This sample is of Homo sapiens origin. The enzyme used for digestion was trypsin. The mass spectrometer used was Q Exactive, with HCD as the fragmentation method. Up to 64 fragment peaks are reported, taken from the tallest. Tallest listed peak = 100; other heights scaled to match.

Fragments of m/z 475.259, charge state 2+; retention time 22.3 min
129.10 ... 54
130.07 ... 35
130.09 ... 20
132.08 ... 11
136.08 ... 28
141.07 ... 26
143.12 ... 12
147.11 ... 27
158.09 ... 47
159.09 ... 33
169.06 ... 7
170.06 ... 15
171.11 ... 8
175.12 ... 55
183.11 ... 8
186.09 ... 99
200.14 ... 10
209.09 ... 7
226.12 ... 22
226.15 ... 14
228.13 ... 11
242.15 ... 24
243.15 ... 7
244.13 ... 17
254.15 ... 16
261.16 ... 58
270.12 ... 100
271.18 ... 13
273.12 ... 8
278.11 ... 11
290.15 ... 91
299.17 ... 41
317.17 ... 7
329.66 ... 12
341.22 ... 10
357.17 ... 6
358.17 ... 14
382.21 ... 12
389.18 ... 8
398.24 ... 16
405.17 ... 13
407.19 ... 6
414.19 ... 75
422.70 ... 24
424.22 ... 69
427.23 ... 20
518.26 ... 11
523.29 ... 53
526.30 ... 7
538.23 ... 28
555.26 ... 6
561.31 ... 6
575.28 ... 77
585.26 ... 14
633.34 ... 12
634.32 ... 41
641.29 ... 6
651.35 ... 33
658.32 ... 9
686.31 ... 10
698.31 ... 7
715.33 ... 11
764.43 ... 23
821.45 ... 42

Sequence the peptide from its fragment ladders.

Precursor (2+) at m/z 475.259: neutral mass 948.503 Da.

y ions in order from the C-terminus, measured from water plus a proton (19.018):
y1 147.11: +128.09 = K
y2 261.16: +114.05 = N
y3 424.22: +163.06 = Y
y4 523.29: +99.07 = V
y5 651.35: +128.06 = Q
y6 764.43: +113.08 = L/I
y7 821.45: +57.02 = G
Step from the final y ion to the whole peptide (MH+): 128.06 = A with the terminal +57.02

In the b series, reading runs from the N-terminus and begins at a proton (1.007):
b2 186.09: +185.08 = perhaps A + N, or G + Q (order unknown)
b3 299.17: +113.08 = L/I
b4 427.23: +128.06 = Q
b5 526.30: +99.07 = V
From the final b ion to the whole peptide (MH+ minus water): 405.20 = residues left unassigned

The matched peptide is (cam)-AGLQVYNK, calculated mass 948.503 Da. Caveat: nothing in these steps tells L from I.

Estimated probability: 90%
Explained peaks:
* 186.09 = b2
* 424.22 = y3
* 261.16 = y2
* 129.10 = y1-H2O
* 523.29 = y4
* 158.09 = a2
* 821.45 = y7
* 299.17 = b3
* 634.32 = y5-NH3
* 651.35 = y5
* 136.08 = imm Y
* 147.11 = y1
* 764.43 = y6
* 427.23 = b4
* 130.09 = y1-NH3
* 244.13 = y2-NH3
* 398.24 = internal-GLQV
* 271.18 = a3
* 341.22 = internal-LQV
* 526.30 = b5
* 243.15 = y2-H2O
* 407.19 = y3-NH3